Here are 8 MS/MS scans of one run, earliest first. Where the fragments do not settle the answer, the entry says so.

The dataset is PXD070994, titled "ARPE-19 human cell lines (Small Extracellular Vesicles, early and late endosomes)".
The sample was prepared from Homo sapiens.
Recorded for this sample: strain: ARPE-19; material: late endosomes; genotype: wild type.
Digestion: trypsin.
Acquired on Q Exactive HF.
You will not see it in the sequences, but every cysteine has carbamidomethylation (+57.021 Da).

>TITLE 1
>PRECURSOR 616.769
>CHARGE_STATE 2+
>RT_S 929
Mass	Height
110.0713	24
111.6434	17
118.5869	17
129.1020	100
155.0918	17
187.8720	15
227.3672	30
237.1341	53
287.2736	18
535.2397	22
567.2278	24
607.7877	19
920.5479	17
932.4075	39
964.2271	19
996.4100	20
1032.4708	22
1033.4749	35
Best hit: VHNSEENTM(+15.99)R
Probability: 60%
Next best: another sequence or form (prob. 40%)
Measured neutral mass: 1231.523 Da
Peak annotations: y8 (996.41); y9^2 (567.23); b2 (237.13); y8-CH4SO (932.41); y9-CH4SO^2 (535.24); H immonium (110.07)

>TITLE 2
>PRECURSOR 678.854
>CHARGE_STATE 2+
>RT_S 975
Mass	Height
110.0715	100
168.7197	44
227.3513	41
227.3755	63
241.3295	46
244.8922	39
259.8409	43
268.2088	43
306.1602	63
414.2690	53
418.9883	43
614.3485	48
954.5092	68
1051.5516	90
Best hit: APHPSHTSQPVAK
Probability: 90%
Chemical formula: C59H93N19O18
Share of listed intensity explained: 48%
Measured neutral mass: 1355.693 Da
Peak annotations: y4 (414.27); y9 (954.51); y10 (1051.55); b3 (306.16); H immonium (110.07)

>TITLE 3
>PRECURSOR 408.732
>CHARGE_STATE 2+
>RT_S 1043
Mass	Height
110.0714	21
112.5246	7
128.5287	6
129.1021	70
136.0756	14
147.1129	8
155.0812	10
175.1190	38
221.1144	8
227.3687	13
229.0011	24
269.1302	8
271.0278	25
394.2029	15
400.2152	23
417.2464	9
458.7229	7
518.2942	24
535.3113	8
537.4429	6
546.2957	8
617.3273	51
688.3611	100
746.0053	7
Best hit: KAAELER
Probability: 99%
Chemical formula: C34H61N11O12
Share of listed intensity explained: 45%
Measured neutral mass: 815.449 Da
Peak annotations: y1 (175.12); y3 (417.25); y4 (546.30); y5 (617.33); y6 (688.36); b4 (400.22)

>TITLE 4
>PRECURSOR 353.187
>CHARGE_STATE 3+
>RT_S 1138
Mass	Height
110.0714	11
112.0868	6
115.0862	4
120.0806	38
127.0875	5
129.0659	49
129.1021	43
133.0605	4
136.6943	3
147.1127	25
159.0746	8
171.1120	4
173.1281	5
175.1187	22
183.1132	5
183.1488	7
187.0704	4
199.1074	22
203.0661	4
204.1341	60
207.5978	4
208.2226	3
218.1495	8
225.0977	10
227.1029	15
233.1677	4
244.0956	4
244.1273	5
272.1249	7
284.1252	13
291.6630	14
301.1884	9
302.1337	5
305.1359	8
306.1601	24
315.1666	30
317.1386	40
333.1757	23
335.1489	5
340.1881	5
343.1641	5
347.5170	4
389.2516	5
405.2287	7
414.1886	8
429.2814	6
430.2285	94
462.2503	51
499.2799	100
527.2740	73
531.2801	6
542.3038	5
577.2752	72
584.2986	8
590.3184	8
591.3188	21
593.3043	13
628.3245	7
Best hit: CRPLTPEGK
Probability: 99%
Chemical formula: C44H76N14O14S
Share of listed intensity explained: 51%
Measured neutral mass: 1056.539 Da
Peak annotations: y1 (147.11); y2 (204.13); y3 (333.18); y4 (430.23); y5 (531.28); b2 (317.14); b2^2 (159.07); b3 (414.19); b3^2 (207.60); b4 (527.27); b5 (628.32); y1-H2O (129.10); y3-H2O (315.17); a4 (499.28); PEG internal (284.13); R-NH3 immonium (112.09)

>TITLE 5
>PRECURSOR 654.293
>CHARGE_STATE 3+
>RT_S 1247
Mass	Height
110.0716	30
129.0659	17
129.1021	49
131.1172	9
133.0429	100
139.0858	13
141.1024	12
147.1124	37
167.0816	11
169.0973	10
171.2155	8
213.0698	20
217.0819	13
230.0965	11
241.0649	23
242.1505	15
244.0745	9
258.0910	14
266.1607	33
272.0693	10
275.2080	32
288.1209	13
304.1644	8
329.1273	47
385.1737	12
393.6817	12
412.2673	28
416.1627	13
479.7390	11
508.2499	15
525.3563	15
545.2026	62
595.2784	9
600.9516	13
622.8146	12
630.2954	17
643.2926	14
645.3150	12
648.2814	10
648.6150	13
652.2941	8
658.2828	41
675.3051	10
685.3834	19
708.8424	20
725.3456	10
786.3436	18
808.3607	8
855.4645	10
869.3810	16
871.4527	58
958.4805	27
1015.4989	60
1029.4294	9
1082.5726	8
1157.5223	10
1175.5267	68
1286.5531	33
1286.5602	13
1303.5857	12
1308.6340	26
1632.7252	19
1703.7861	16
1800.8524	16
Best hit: CPASEIQCGSGECIHKK
Probability: 99%
Chemical formula: C78H129N25O28S3
Share of listed intensity explained: 78%
Measured neutral mass: 1959.857 Da
Peak annotations: y1 (147.11); y2 (275.21); y3 (412.27); y4 (525.36); y5 (685.38); y7 (871.45); y8 (958.48); y8^2 (479.74); y9 (1015.50); y9^2 (508.25); y10 (1175.53); y11 (1303.59); y11^2 (652.29); y12^2 (708.84); y14 (1632.73); y15 (1703.79); y16 (1800.85); y16^3 (600.95); b2 (258.09); b3 (329.13); b4 (416.16); b5 (545.20); b6 (658.28); b7 (786.34); y1-H2O (129.10); y10-H2O (1157.52); y11-NH3 (1286.56); y11-H2O^2 (643.29); y14-NH3^2 (808.36); a1 (133.04); a2 (230.10); a6 (630.30); precursor-H2O^3 (648.28); precursor-NH3^3 (648.62); PA-CO internal (141.10); PA internal (169.10); SE internal (217.08); IQ internal (242.15); HK internal (266.16); ASE internal (288.12); PASE internal (385.17); H immonium (110.07)

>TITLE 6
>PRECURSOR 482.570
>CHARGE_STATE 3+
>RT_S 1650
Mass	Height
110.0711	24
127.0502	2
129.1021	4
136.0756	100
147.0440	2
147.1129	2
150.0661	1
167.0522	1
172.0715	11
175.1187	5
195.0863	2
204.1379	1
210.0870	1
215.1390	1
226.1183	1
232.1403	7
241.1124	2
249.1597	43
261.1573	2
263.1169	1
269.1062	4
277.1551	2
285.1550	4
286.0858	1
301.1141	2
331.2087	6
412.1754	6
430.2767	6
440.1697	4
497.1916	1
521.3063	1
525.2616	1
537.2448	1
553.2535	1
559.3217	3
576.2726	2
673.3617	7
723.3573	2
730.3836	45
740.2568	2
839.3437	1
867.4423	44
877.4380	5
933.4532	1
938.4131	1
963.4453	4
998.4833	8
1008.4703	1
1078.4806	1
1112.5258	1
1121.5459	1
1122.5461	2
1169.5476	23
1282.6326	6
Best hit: YIGNMHGNEVVGR
Probability: 99%
Chemical formula: C61H96N20O19S
Share of listed intensity explained: 87%
Measured neutral mass: 1444.688 Da
Peak annotations: y1 (175.12); y2 (232.14); y3 (331.21); y4 (430.28); y5 (559.32); y6 (673.36); y7 (730.38); y8 (867.44); y9 (998.48); y10 (1112.53); y11 (1169.55); y12 (1282.63); b2 (277.16); y11-H2O^2 (576.27); a2 (249.16); GN internal (172.07); HG internal (195.09); MH-CO internal (241.11); MH internal (269.11); IGN internal (285.16); GNE internal (301.11); GNMH internal (440.17); H immonium (110.07); Y immonium (136.08)

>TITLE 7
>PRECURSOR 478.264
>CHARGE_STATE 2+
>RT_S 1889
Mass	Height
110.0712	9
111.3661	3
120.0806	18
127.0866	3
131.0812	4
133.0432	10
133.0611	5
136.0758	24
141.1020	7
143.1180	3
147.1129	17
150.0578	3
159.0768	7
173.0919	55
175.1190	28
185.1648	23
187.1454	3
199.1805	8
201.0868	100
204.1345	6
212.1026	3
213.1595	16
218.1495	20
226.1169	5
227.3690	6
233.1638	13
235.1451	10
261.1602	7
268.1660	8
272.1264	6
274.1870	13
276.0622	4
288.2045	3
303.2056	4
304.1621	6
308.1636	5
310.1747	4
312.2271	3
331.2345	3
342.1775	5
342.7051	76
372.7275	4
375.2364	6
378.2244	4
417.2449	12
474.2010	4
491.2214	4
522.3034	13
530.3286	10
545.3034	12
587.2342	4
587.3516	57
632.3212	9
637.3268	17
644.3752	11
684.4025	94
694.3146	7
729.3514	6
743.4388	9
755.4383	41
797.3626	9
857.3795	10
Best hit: AEAPGLLER
Probability: 99%
Chemical formula: C41H70N12O14
Share of listed intensity explained: 56%
Measured neutral mass: 954.513 Da
Peak annotations: y1 (175.12); y2 (304.16); y3 (417.24); y4 (530.33); y5 (587.35); y6 (684.40); y6^2 (342.71); y7 (755.44); y7^2 (378.22); b2 (201.09); b3 (272.13); a2 (173.09); APG internal (226.12); PGL internal (268.17)
Likely interfering peptide: LVVVGAGGVGK/2 at m/z 478.30, with y1 (147.11); y2 (204.13); b2 (213.16); b3 (312.23); y7 (545.30); y8 (644.38); y9 (743.44)

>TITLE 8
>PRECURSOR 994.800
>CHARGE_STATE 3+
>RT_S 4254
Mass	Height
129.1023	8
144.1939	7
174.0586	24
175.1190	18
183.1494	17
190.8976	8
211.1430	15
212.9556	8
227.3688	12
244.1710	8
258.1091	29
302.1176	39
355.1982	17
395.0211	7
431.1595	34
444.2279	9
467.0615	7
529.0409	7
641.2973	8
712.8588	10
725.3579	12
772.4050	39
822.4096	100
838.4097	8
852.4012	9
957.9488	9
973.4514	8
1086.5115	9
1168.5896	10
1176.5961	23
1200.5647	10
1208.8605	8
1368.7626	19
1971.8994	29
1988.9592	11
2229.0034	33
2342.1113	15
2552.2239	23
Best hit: (+42.01)-MQEPLLGAEGPDYDTFPEKPPPSPGDR
Probability: 99%
Chemical formula: C132H196N32O45S
Share of listed intensity explained: 71%
Measured neutral mass: 2981.378 Da
Peak annotations: y1 (175.12); y4 (444.23); y7 (725.36); y8 (822.41); y11 (1176.60); y13^2 (712.86); y17^2 (957.95); y18 (1971.90); y20^2 (1086.51); y21 (2229.00); y22 (2342.11); y24 (2552.22); b1 (174.06); b2 (302.12); b3 (431.16); b5 (641.30); PL-CO internal (183.15); PL internal (211.14); QE internal (258.11); PEK internal (355.20)